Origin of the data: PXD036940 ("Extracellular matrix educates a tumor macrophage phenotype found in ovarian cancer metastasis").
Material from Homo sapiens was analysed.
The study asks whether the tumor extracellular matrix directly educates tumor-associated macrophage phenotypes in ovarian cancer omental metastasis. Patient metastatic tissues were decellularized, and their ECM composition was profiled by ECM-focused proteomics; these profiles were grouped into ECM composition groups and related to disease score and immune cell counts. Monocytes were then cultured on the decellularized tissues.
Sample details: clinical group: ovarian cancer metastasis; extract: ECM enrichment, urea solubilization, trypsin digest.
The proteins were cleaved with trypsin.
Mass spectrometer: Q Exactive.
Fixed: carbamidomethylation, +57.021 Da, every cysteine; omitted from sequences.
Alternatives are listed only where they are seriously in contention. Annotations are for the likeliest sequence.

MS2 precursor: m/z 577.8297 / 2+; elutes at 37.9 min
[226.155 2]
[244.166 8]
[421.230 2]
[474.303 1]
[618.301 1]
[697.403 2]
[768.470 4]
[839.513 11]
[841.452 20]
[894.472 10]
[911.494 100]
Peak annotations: none
Match: no reliable match
Observed mass: 1153.645 Da